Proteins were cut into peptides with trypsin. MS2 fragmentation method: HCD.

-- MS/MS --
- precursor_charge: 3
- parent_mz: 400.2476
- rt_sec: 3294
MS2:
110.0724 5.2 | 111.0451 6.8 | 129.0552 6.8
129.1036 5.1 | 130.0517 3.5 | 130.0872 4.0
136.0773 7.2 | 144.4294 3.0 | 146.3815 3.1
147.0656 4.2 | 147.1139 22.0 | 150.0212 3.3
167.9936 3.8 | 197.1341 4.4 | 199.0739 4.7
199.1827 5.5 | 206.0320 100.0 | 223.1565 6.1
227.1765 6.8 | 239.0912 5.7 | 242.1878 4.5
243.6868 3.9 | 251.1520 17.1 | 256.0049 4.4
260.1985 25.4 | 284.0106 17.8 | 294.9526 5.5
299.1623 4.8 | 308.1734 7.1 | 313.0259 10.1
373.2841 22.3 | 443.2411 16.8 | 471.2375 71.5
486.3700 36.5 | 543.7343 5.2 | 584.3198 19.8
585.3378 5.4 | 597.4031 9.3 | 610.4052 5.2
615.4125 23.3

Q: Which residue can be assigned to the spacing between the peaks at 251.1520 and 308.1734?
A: That is a gap of 57.0214, so it matches glycine (G) (residue mass 57.0215).

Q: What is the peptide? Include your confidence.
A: HIGYLELLLK - 99%

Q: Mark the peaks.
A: 110.0724 imm. H, 129.1036 y1-H2O+, 130.0872 y1-NH3+, 136.0773 imm. Y, 147.1139 y1+, 199.1827 internal-LL-CO, 223.1565 a2+, 227.1765 internal-LL, 242.1878 y2-H2O+, 243.6868 y4++, 251.1520 b2+, 260.1985 y2+, 308.1734 b3+, 373.2841 y3+, 443.2411 a4+, 471.2375 b4+, 486.3700 y4+, 584.3198 b5+, 597.4031 y5-H2O+, 615.4125 y5+